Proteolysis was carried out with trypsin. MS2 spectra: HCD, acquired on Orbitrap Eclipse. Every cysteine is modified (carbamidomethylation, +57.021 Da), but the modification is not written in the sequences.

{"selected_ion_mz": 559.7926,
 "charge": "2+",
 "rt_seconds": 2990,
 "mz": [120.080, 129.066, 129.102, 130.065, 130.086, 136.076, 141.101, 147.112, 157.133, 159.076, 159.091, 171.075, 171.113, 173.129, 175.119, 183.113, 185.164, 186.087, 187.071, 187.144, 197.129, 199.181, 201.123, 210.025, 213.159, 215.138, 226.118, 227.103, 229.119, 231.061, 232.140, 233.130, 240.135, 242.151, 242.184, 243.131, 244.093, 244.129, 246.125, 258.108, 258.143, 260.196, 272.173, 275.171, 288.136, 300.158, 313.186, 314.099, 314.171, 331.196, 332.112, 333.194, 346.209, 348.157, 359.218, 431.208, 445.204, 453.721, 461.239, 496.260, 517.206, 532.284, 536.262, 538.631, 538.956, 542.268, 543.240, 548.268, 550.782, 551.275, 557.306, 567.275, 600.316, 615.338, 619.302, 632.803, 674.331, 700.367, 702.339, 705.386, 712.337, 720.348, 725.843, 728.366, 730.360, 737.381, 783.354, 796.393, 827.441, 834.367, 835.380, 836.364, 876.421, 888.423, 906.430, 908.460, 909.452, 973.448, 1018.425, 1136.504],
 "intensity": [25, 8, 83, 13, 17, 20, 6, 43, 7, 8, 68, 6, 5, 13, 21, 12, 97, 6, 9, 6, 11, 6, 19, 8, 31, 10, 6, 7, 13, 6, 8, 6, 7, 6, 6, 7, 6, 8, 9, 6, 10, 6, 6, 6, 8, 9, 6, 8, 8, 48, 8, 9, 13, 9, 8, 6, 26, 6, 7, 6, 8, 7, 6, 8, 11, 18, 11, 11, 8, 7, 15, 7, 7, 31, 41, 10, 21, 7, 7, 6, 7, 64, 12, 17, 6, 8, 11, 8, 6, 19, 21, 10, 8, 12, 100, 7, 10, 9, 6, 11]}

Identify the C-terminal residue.
Lysine (K).

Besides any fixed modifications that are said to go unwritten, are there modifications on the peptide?
No reportable modification.

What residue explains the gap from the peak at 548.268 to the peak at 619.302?
That is a gap of 71.034, so it matches alanine (A) (residue mass 71.037).

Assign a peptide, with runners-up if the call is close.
{"VIWTASDAQK": "99%"}

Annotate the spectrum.
129.102  y1-H2O
130.086  y1-NH3
147.112  y1
159.091  imm. W
185.164  a2
213.159  b2
258.143  y2-NH3
275.171  y2
346.209  y3
445.204  y8-NH3(2+)
453.721  y8(2+)
461.239  y4
548.268  y5
550.782  parent-H2O(2+)
551.275  parent-NH3(2+)
619.302  y6
702.339  y7-H2O
720.348  y7
888.423  y8-H2O
906.430  y8
Likely interfering peptide: LDADKYENDPELEK, charge 3, m/z 560.26; its peaks: b2 229.119, b3 300.158, y5 615.338, y6 730.360, b7 835.380, y8 973.448, y9 1136.504